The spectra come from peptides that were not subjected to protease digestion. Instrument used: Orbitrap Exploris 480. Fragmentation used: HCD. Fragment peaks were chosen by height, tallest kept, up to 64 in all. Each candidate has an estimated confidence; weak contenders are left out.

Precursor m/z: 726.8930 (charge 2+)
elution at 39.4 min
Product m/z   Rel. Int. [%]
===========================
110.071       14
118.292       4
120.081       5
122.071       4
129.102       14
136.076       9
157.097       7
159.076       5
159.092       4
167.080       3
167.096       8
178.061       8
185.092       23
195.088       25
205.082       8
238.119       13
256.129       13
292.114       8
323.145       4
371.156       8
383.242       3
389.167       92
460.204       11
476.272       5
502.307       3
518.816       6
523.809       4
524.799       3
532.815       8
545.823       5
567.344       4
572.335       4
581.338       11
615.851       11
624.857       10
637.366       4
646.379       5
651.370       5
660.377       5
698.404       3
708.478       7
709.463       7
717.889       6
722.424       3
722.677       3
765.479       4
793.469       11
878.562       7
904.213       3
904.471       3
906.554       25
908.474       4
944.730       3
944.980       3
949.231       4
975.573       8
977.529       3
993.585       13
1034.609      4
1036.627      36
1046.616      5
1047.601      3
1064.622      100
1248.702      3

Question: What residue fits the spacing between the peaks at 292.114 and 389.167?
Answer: The gap amounts to 97.053; the matching residue is proline (P) at residue mass 97.053.

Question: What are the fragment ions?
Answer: {"int(PS-CO)": 157.097, "int(SA)": 159.076, "int(PS-H2O)": 167.080, "int(PS)": 185.092, "y2": 205.082, "int(SAP-H2O)": 238.119, "int(SAP)": 256.129, "y3": 292.114, "y4-H2O": 371.156, "y4": 389.167, "y5": 460.204, "b11-H2O++": 523.809, "b11++": 532.815, "b12-H2O++": 572.335, "b12++": 581.338, "b13-H2O++": 615.851, "b13++": 624.857, "b14-H2O++": 651.370, "b14++": 660.377, "precursor-H2O++": 717.889, "a8": 765.479, "b8": 793.469, "a9": 878.562, "b9": 906.554, "b10-H2O": 975.573, "b10": 993.585, "a11": 1036.627, "b11-H2O": 1046.616, "b11-NH3": 1047.601, "b11": 1064.622, "b13": 1248.702}

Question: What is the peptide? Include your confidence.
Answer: (-17.03)-QGGAKRVIISAPSAD, 99%

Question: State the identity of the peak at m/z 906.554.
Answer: The signal at m/z 906.554 corresponds to b9, namely the first 9 residues (QGGAKRVII), charge 1+.

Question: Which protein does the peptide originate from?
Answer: Glyceraldehyde-3-phosphate dehydrogenase (GAPDH, P04406, Homo sapiens), residues 113 to 127.